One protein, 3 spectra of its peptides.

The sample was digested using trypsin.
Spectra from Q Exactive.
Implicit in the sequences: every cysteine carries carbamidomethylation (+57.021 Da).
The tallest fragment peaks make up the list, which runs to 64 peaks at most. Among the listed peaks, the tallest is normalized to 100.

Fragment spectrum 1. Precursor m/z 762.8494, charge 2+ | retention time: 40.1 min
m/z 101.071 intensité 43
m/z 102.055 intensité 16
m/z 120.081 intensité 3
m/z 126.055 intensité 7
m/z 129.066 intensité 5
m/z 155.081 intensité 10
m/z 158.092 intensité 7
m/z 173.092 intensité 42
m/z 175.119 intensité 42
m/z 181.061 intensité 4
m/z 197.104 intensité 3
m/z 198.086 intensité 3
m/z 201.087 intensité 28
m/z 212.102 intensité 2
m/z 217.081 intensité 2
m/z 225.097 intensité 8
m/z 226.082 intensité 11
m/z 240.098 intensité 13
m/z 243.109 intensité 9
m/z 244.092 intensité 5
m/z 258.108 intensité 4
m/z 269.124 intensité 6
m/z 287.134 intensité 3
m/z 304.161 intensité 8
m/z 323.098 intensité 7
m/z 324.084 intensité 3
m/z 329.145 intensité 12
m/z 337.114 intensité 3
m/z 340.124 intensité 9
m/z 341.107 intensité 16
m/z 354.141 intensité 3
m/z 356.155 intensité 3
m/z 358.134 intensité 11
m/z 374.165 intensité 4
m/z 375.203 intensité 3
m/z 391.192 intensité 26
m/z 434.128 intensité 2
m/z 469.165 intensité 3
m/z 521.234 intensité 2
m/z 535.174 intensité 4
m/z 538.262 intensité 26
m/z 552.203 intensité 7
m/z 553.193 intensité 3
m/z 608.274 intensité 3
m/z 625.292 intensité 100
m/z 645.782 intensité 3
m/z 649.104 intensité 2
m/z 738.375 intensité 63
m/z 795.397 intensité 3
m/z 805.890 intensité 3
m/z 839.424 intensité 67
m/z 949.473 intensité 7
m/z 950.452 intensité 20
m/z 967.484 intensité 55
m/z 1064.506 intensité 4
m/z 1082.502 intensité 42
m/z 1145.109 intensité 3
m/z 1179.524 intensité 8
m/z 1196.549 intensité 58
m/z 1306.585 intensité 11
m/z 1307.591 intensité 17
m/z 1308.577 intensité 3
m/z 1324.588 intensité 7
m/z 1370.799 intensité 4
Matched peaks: 175.119 (y(1) +R) | 304.161 (y(2) +E) | 391.192 (y(3) +S) | 538.262 (y(4) +F) | 625.292 (y(5) +S) | 738.375 (y(6) +L) | 839.424 (y(7) +T) | 967.484 (y(8) +Q) | 1082.502 (y(9) +D) | 1196.549 (y(10) +N) | 201.087 (b(2) +AE) | 329.145 (b(3) +Q) | 158.092 (y(1)-NH3) | 287.134 (y(2)-NH3) | 374.165 (y(3)-NH3) | 521.234 (y(4)-NH3) | 949.473 (y(8)-H2O) | 950.452 (y(8)-NH3) | 1064.506 (y(9)-H2O) | 1179.524 (y(10)-NH3) | 1306.585 (y(11)-H2O) | 1307.591 (y(11)-NH3) | 173.092 (a(2)) | 217.081 (internal-SE) | 240.098 (internal-EQ-H2O) | 243.109 (internal-QN) | 244.092 (internal-DQ) | 258.108 (internal-EQ) | 358.134 (internal-QND) | 101.071 (immonium Q) | 102.055 (immonium E) | 120.081 (immonium F)
First choice: AEQNDQTLSFSER
Confidence in the match: 0.99

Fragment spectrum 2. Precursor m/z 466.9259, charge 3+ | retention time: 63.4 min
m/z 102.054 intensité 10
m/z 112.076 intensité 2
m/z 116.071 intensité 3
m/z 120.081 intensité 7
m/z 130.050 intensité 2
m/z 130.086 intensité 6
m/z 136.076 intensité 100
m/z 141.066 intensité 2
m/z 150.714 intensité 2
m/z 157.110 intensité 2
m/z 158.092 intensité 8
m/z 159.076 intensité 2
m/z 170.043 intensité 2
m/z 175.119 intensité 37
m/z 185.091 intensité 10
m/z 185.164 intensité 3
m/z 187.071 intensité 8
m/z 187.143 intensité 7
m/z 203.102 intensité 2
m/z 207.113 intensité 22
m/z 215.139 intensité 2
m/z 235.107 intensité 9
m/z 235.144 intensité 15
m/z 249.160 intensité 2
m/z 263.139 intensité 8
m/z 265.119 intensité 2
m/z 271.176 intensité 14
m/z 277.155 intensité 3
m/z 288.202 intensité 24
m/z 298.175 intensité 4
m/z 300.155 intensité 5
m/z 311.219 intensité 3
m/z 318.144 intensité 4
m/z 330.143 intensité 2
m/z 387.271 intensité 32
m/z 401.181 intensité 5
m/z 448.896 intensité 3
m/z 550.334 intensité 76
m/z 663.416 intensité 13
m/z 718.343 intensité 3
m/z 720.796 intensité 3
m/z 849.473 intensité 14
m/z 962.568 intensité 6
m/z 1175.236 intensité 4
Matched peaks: 175.119 (y(1) +R) | 288.202 (y(2) +L) | 387.271 (y(3) +V) | 550.334 (y(4) +Y) | 663.416 (y(5) +I) | 849.473 (y(7) +GE) | 962.568 (y(8) +L) | 235.107 (b(2) +AY) | 158.092 (y(1)-NH3) | 271.176 (y(2)-NH3) | 318.144 (b(3)-H2O) | 718.343 (b(7)-H2O) | 207.113 (a(2)) | 159.076 (internal-GE-CO) | 185.091 (internal-TT-H2O) | 187.071 (internal-GE) | 187.143 (internal-TL-CO) | 203.102 (internal-TT) | 215.139 (internal-TL) | 235.144 (internal-YV-CO) | 249.160 (internal-IY-CO) | 263.139 (internal-YV) | 265.119 (internal-YT) | 277.155 (internal-IY) | 300.155 (internal-LGE) | 102.054 (immonium E) | 136.076 (immonium Y)
First choice: AYTTLGEIYVLR
Confidence in the match: 0.99

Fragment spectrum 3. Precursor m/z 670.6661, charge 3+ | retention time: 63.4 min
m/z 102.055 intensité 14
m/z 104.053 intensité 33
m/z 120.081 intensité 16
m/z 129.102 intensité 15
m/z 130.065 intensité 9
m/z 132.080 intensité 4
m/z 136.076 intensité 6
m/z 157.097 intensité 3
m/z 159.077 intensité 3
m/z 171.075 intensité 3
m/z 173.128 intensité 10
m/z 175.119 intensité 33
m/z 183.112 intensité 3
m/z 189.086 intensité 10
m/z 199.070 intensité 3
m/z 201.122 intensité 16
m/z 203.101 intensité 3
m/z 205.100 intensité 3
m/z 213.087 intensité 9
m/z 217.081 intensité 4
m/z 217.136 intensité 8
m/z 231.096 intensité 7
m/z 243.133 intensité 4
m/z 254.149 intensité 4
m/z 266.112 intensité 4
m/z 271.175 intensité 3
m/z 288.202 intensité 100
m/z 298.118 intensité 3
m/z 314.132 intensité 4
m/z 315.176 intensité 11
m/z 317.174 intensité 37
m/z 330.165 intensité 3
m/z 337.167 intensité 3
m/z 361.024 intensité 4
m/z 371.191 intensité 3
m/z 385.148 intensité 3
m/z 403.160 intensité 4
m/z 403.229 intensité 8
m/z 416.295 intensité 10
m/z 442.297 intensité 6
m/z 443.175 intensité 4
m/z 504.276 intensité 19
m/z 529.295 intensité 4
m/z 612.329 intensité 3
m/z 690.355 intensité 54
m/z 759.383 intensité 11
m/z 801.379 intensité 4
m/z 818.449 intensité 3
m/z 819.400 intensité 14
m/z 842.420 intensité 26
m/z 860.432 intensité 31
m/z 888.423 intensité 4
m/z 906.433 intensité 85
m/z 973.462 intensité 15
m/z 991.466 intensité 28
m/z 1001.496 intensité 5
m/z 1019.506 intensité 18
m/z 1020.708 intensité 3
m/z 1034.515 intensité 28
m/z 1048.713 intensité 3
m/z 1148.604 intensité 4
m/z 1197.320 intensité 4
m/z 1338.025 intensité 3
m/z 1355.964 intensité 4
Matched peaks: 175.119 (y(1) +R) | 288.202 (y(2) +L) | 403.229 (y(3) +D) | 504.276 (y(4) +T) | 690.355 (y(5) +W) | 819.400 (y(6) +E) | 906.433 (y(7) +S) | 1019.506 (y(8) +I) | 529.295 (b(5)) | 759.383 (b(7) +TE) | 860.432 (b(8) +T) | 991.466 (b(9) +M) | 271.175 (y(2)-NH3) | 337.167 (y(5)-NH3^2) | 801.379 (y(6)-H2O) | 888.423 (y(7)-H2O) | 1001.496 (y(8)-H2O) | 183.112 (b(2)-NH3) | 612.329 (b(6)-H2O) | 371.191 (b(7)-H2O^2) | 842.420 (b(8)-H2O) | 973.462 (b(9)-H2O) | 159.077 (internal-AS) | 173.128 (internal-SI-CO) | 189.086 (internal-SE-CO) | 199.070 (internal-SE-H2O) | 201.122 (internal-SI) | 203.101 (internal-ET-CO) | 213.087 (internal-ET-H2O) | 217.081 (internal-SE) | 231.096 (internal-ET) | 243.133 (internal-IE) | 330.165 (internal-SIE) | 385.148 (internal-SEW-H2O) | 403.160 (internal-SEW) | 102.055 (immonium E) | 104.053 (immonium M)
First choice: KASIETETMISEWTDLR
Confidence in the match: 0.99

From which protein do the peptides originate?
Tetratricopeptide repeat-like domain-containing protein (HMPREF9195_00139, A0AA87NU22, Treponema medium).

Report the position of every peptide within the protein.
AEQNDQTLSFSER (2-14), KASIETETMISEWTDLR (53-69), AYTTLGEIYVLR (103-114).

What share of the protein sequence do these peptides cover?
Sequence coverage is 19% (42 of 223 residues).